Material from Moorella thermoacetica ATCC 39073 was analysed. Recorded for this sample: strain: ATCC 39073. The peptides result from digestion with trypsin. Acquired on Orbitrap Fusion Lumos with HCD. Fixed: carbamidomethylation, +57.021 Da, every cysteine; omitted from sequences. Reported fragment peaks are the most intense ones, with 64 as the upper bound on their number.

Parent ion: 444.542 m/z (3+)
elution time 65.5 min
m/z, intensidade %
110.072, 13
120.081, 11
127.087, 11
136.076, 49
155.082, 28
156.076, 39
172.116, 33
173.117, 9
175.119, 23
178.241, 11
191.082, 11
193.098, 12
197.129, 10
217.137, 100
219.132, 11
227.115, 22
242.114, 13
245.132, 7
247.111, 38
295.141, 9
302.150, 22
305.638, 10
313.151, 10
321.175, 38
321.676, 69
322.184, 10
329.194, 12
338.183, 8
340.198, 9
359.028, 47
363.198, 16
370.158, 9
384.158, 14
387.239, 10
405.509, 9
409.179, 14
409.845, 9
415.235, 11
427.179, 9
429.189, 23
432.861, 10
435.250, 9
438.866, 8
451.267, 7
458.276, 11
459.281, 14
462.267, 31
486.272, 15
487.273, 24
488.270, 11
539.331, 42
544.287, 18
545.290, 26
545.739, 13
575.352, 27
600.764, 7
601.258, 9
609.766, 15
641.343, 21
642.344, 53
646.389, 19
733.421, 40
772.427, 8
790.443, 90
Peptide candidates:
- LQVAGMENLYR and a calcium ion in place of two protons (+37.947 Da), position not fixed by the fragments, 40%
- something else, 60%
Fragment assignments:
ion	m/z
imm(Y)	136.076
y1	175.119
y2	338.183
prec-NH3^3+	438.866
y3	451.267
y9^2+	545.739
y10-H2O^2+	600.764
y10-NH3^2+	601.258
y10^2+	609.766